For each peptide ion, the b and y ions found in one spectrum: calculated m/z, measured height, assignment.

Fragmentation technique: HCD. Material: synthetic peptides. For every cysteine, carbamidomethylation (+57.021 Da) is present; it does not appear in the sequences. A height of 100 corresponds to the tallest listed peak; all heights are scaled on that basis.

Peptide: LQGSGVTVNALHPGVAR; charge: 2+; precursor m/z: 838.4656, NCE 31
mass: 175.119 | y: 7 | assignment: y(1)
mass: 242.150 | y: 22 | assignment: b(2)
mass: 246.156 | y: 7 | assignment: y(2)
mass: 299.171 | y: 7 | assignment: b(3)
mass: 345.224 | y: 1 | assignment: y(3)
mass: 386.203 | y: 3 | assignment: b(4)
mass: 402.246 | y: 4 | assignment: y(4)
mass: 443.225 | y: 2 | assignment: b(5)
mass: 467.764 | y: 2 | assignment: y(9)^2
mass: 499.299 | y: 100 | assignment: y(5)
mass: 517.299 | y: 3 | assignment: y(10)^2
mass: 542.293 | y: 5 | assignment: b(6)
mass: 567.823 | y: 5 | assignment: y(11)^2
mass: 589.320 | y: 1 | assignment: b(12)^2
mass: 636.358 | y: 41 | assignment: y(6)
mass: 643.341 | y: 2 | assignment: b(7)
mass: 645.867 | y: 3 | assignment: y(13)^2
mass: 689.383 | y: 4 | assignment: y(14)^2
mass: 717.894 | y: 12 | assignment: y(15)^2
mass: 742.409 | y: 2 | assignment: b(8)
mass: 749.442 | y: 16 | assignment: y(7)
mass: 781.924 | y: 5 | assignment: y(16)^2
mass: 820.479 | y: 15 | assignment: y(8)
mass: 856.452 | y: 1 | assignment: b(9)
mass: 927.489 | y: 2 | assignment: b(10)
mass: 934.522 | y: 37 | assignment: y(9)
mass: 1033.590 | y: 18 | assignment: y(10)
mass: 1040.573 | y: 2 | assignment: b(11)
mass: 1134.638 | y: 43 | assignment: y(11)
mass: 1177.632 | y: 10 | assignment: b(12)
mass: 1233.706 | y: 5 | assignment: y(12)
mass: 1274.685 | y: 1 | assignment: b(13)
mass: 1290.728 | y: 9 | assignment: y(13)
mass: 1377.760 | y: 4 | assignment: y(14)
mass: 1430.775 | y: 1 | assignment: b(15)
mass: 1434.781 | y: 22 | assignment: y(15)
mass: 1501.812 | y: 1 | assignment: b(16)

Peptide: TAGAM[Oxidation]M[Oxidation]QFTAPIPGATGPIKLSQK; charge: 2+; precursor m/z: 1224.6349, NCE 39
mass: 147.113 | y: 6 | assignment: y(1)
mass: 173.092 | y: 7 | assignment: b(2)
mass: 230.114 | y: 12 | assignment: b(3)
mass: 301.151 | y: 15 | assignment: b(4)
mass: 362.203 | y: 17 | assignment: y(3)
mass: 448.186 | y: 8 | assignment: b(5)
mass: 475.287 | y: 16 | assignment: y(4)
mass: 603.382 | y: 34 | assignment: y(5)
mass: 813.519 | y: 20 | assignment: y(7)
mass: 870.541 | y: 25 | assignment: y(8)
mass: 971.588 | y: 14 | assignment: y(9)
mass: 1042.625 | y: 9 | assignment: y(10)
mass: 1196.700 | y: 100 | assignment: y(12)
mass: 1406.837 | y: 35 | assignment: y(14)
mass: 1477.874 | y: 6 | assignment: y(15)
mass: 1578.921 | y: 9 | assignment: y(16)

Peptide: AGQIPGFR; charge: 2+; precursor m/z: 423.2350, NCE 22
mass: 129.066 | y: 4 | assignment: b(2)
mass: 175.119 | y: 1 | assignment: y(1)
mass: 238.634 | y: 5 | assignment: y(4)^2
mass: 257.124 | y: 47 | assignment: b(3)
mass: 295.176 | y: 1 | assignment: y(5)^2
mass: 322.187 | y: 1 | assignment: y(2)
mass: 359.206 | y: 3 | assignment: y(6)^2
mass: 370.208 | y: 10 | assignment: b(4)
mass: 379.209 | y: 3 | assignment: y(3)
mass: 387.716 | y: 1 | assignment: y(7)^2
mass: 467.261 | y: 1 | assignment: b(5)
mass: 476.262 | y: 100 | assignment: y(4)
mass: 524.283 | y: 1 | assignment: b(6)
mass: 589.346 | y: 17 | assignment: y(5)
mass: 671.351 | y: 1 | assignment: b(7)
mass: 717.404 | y: 2 | assignment: y(6)
mass: 774.426 | y: 2 | assignment: y(7)

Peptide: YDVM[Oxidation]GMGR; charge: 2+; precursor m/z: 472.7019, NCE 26
mass: 175.119 | y: 2 | assignment: y(1)
mass: 232.140 | y: 3 | assignment: y(2)
mass: 279.098 | y: 89 | assignment: b(2)
mass: 284.123 | y: 3 | assignment: y(5)^2
mass: 333.657 | y: 11 | assignment: y(6)^2
mass: 363.181 | y: 1 | assignment: y(3)
mass: 378.166 | y: 31 | assignment: b(3)
mass: 420.202 | y: 3 | assignment: y(4)
mass: 525.201 | y: 1 | assignment: b(4)
mass: 567.238 | y: 100 | assignment: y(5)
mass: 666.306 | y: 74 | assignment: y(6)
mass: 781.333 | y: 39 | assignment: y(7)

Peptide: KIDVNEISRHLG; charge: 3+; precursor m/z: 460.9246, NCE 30
mass: 189.123 | y: 20 | assignment: y(2)
mass: 242.186 | y: 5 | assignment: b(2)
mass: 285.161 | y: 3 | assignment: y(5)^2
mass: 285.666 | y: 3 | assignment: b(5)^2
mass: 326.182 | y: 6 | assignment: y(3)
mass: 341.703 | y: 14 | assignment: y(6)^2
mass: 350.187 | y: 2 | assignment: b(6)^2
mass: 357.213 | y: 5 | assignment: b(3)
mass: 406.225 | y: 5 | assignment: y(7)^2
mass: 450.245 | y: 2 | assignment: b(8)^2
mass: 456.282 | y: 8 | assignment: b(4)
mass: 463.246 | y: 18 | assignment: y(8)^2
mass: 482.283 | y: 7 | assignment: y(4)
mass: 512.780 | y: 23 | assignment: y(9)^2
mass: 528.296 | y: 13 | assignment: b(9)^2
mass: 569.315 | y: 100 | assignment: y(5)
mass: 570.294 | y: 93 | assignment: y(10)^2
mass: 596.825 | y: 55 | assignment: b(10)^2
mass: 626.836 | y: 72 | assignment: y(11)^2
mass: 682.399 | y: 29 | assignment: y(6)
mass: 699.367 | y: 23 | assignment: b(6)
mass: 811.442 | y: 11 | assignment: y(7)
mass: 812.451 | y: 6 | assignment: b(7)
mass: 925.485 | y: 14 | assignment: y(8)
mass: 1024.553 | y: 2 | assignment: y(9)

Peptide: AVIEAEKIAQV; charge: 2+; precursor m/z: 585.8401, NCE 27
mass: 118.086 | y: 11 | assignment: y(1)
mass: 171.113 | y: 69 | assignment: b(2)
mass: 246.145 | y: 16 | assignment: y(2)
mass: 284.197 | y: 31 | assignment: b(3)
mass: 317.182 | y: 7 | assignment: y(3)
mass: 413.239 | y: 17 | assignment: b(4)
mass: 430.266 | y: 3 | assignment: y(4)
mass: 463.271 | y: 3 | assignment: b(9)^2
mass: 484.277 | y: 8 | assignment: b(5)
mass: 500.787 | y: 24 | assignment: y(9)^2
mass: 527.301 | y: 2 | assignment: b(10)^2
mass: 558.361 | y: 16 | assignment: y(5)
mass: 613.319 | y: 9 | assignment: b(6)
mass: 687.404 | y: 29 | assignment: y(6)
mass: 741.414 | y: 18 | assignment: b(7)
mass: 758.441 | y: 100 | assignment: y(7)
mass: 854.498 | y: 22 | assignment: b(8)
mass: 887.483 | y: 93 | assignment: y(8)
mass: 925.535 | y: 27 | assignment: b(9)
mass: 1000.567 | y: 56 | assignment: y(9)
mass: 1053.594 | y: 6 | assignment: b(10)

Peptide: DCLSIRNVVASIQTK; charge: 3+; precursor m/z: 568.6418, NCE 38
mass: 147.113 | y: 44 | assignment: y(1)
mass: 248.160 | y: 49 | assignment: y(2)
mass: 276.065 | y: 100 | assignment: b(2)
mass: 373.187 | y: 5 | assignment: b(6)^2
mass: 376.219 | y: 19 | assignment: y(3)
mass: 389.149 | y: 10 | assignment: b(3)
mass: 430.208 | y: 9 | assignment: b(7)^2
mass: 489.303 | y: 14 | assignment: y(4)
mass: 558.330 | y: 11 | assignment: y(10)^2
mass: 576.335 | y: 35 | assignment: y(5)
mass: 614.872 | y: 25 | assignment: y(11)^2
mass: 647.372 | y: 76 | assignment: y(6)
mass: 658.388 | y: 42 | assignment: y(12)^2
mass: 714.930 | y: 47 | assignment: y(13)^2
mass: 745.366 | y: 15 | assignment: b(6)
mass: 746.441 | y: 33 | assignment: y(7)
mass: 779.406 | y: 42 | assignment: b(14)^2
mass: 859.409 | y: 54 | assignment: b(7)
mass: 958.477 | y: 21 | assignment: b(8)
mass: 1057.546 | y: 6 | assignment: b(9)

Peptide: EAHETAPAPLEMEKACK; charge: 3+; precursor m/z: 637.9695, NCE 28
mass: 147.113 | y: 6 | assignment: y(1)
mass: 253.641 | y: 1 | assignment: y(4)^2
mass: 307.143 | y: 7 | assignment: y(2)
mass: 320.140 | y: 8 | assignment: b(6)^2
mass: 338.146 | y: 18 | assignment: b(3)
mass: 368.667 | y: 11 | assignment: b(7)^2
mass: 378.181 | y: 10 | assignment: y(3)
mass: 383.683 | y: 7 | assignment: y(6)^2
mass: 404.185 | y: 7 | assignment: b(8)^2
mass: 448.204 | y: 6 | assignment: y(7)^2
mass: 452.712 | y: 22 | assignment: b(9)^2
mass: 467.188 | y: 13 | assignment: b(4)
mass: 504.746 | y: 3 | assignment: y(8)^2
mass: 506.276 | y: 11 | assignment: y(4)
mass: 509.254 | y: 4 | assignment: b(10)^2
mass: 553.273 | y: 100 | assignment: y(9)^2
mass: 568.236 | y: 8 | assignment: b(5)
mass: 573.775 | y: 5 | assignment: b(11)^2
mass: 588.791 | y: 3 | assignment: y(10)^2
mass: 635.318 | y: 16 | assignment: y(5)
mass: 637.318 | y: 39 | assignment: y(11)^2
mass: 639.273 | y: 44 | assignment: b(6)
mass: 672.836 | y: 10 | assignment: y(12)^2
mass: 723.360 | y: 12 | assignment: y(13)^2
mass: 736.326 | y: 4 | assignment: b(7)
mass: 766.359 | y: 30 | assignment: y(6)
mass: 787.881 | y: 15 | assignment: y(14)^2
mass: 803.383 | y: 1 | assignment: b(15)^2
mass: 807.363 | y: 66 | assignment: b(8)
mass: 856.411 | y: 2 | assignment: y(15)^2
mass: 883.398 | y: 2 | assignment: b(16)^2
mass: 895.401 | y: 47 | assignment: y(7)
mass: 1008.485 | y: 20 | assignment: y(8)
mass: 1017.500 | y: 4 | assignment: b(10)
mass: 1105.538 | y: 26 | assignment: y(9)
mass: 1146.543 | y: 3 | assignment: b(11)
mass: 1176.575 | y: 4 | assignment: y(10)
mass: 1273.628 | y: 2 | assignment: y(11)
mass: 1406.626 | y: 1 | assignment: b(13)

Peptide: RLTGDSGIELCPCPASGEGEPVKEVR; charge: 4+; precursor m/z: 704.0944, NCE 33
mass: 175.119 | y: 7 | assignment: y(1)
mass: 186.124 | y: 1 | assignment: b(3)^2
mass: 270.192 | y: 1 | assignment: b(2)
mass: 274.187 | y: 18 | assignment: y(2)
mass: 344.175 | y: 2 | assignment: b(7)^2
mass: 364.227 | y: 7 | assignment: y(6)^2
mass: 371.240 | y: 2 | assignment: b(3)
mass: 400.717 | y: 7 | assignment: b(8)^2
mass: 403.230 | y: 6 | assignment: y(3)
mass: 428.262 | y: 1 | assignment: b(4)
mass: 452.237 | y: 4 | assignment: y(13)^3
mass: 457.259 | y: 2 | assignment: y(8)^2
mass: 465.238 | y: 15 | assignment: b(9)^2
mass: 505.580 | y: 2 | assignment: y(14)^3
mass: 521.780 | y: 5 | assignment: y(9)^2
mass: 531.325 | y: 5 | assignment: y(4)
mass: 537.931 | y: 17 | assignment: y(15)^3
mass: 543.289 | y: 11 | assignment: b(5)
mass: 550.291 | y: 3 | assignment: y(10)^2
mass: 591.275 | y: 8 | assignment: y(16)^3
mass: 593.807 | y: 11 | assignment: y(11)^2
mass: 601.795 | y: 1 | assignment: b(11)^2
mass: 629.325 | y: 7 | assignment: y(12)^2
mass: 630.321 | y: 3 | assignment: b(6)
mass: 677.852 | y: 100 | assignment: y(13)^2
mass: 687.342 | y: 45 | assignment: b(7)
mass: 727.446 | y: 24 | assignment: y(6)
mass: 757.867 | y: 19 | assignment: y(14)^2
mass: 800.426 | y: 31 | assignment: b(8)
mass: 806.393 | y: 68 | assignment: y(15)^2
mass: 856.489 | y: 2 | assignment: y(7)
mass: 886.409 | y: 12 | assignment: y(16)^2
mass: 886.423 | y: 12 | assignment: y(25)^3
mass: 913.510 | y: 11 | assignment: y(8)
mass: 929.469 | y: 65 | assignment: b(9)
mass: 942.951 | y: 2 | assignment: y(17)^2
mass: 1007.472 | y: 1 | assignment: y(18)^2
mass: 1042.553 | y: 28 | assignment: y(9)
mass: 1099.574 | y: 8 | assignment: y(10)
mass: 1186.606 | y: 10 | assignment: y(11)
mass: 1202.583 | y: 10 | assignment: b(11)
mass: 1257.643 | y: 4 | assignment: y(12)
mass: 1354.696 | y: 30 | assignment: y(13)
mass: 1514.727 | y: 1 | assignment: y(14)
mass: 1611.780 | y: 1 | assignment: y(15)

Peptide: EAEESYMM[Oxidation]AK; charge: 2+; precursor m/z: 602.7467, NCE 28
mass: 147.113 | y: 13 | assignment: y(1)
mass: 201.087 | y: 28 | assignment: b(2)
mass: 218.150 | y: 17 | assignment: y(2)
mass: 330.130 | y: 11 | assignment: b(3)
mass: 365.185 | y: 33 | assignment: y(3)
mass: 373.664 | y: 5 | assignment: y(6)^2
mass: 438.186 | y: 2 | assignment: y(7)^2
mass: 496.226 | y: 61 | assignment: y(4)
mass: 502.707 | y: 2 | assignment: y(8)^2
mass: 538.225 | y: 1 | assignment: y(9)^2
mass: 659.289 | y: 58 | assignment: y(5)
mass: 746.321 | y: 100 | assignment: y(6)
mass: 875.364 | y: 54 | assignment: y(7)
mass: 1004.406 | y: 32 | assignment: y(8)
mass: 1075.443 | y: 2 | assignment: y(9)

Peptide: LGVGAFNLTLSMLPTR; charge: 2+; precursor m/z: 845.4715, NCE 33
mass: 171.113 | y: 12 | assignment: b(2)
mass: 175.119 | y: 9 | assignment: y(1)
mass: 270.181 | y: 5 | assignment: b(3)
mass: 276.167 | y: 2 | assignment: y(2)
mass: 327.203 | y: 6 | assignment: b(4)
mass: 373.219 | y: 63 | assignment: y(3)
mass: 398.240 | y: 9 | assignment: b(5)
mass: 486.303 | y: 20 | assignment: y(4)
mass: 545.308 | y: 4 | assignment: b(6)
mass: 617.344 | y: 15 | assignment: y(5)
mass: 659.351 | y: 5 | assignment: b(7)
mass: 704.376 | y: 55 | assignment: y(6)
mass: 772.435 | y: 5 | assignment: b(8)
mass: 817.460 | y: 45 | assignment: y(7)
mass: 873.483 | y: 2 | assignment: b(9)
mass: 918.508 | y: 100 | assignment: y(8)
mass: 1031.592 | y: 43 | assignment: y(9)
mass: 1145.635 | y: 65 | assignment: y(10)
mass: 1292.703 | y: 58 | assignment: y(11)
mass: 1363.740 | y: 16 | assignment: y(12)
mass: 1420.762 | y: 28 | assignment: y(13)
mass: 1576.852 | y: 2 | assignment: y(15)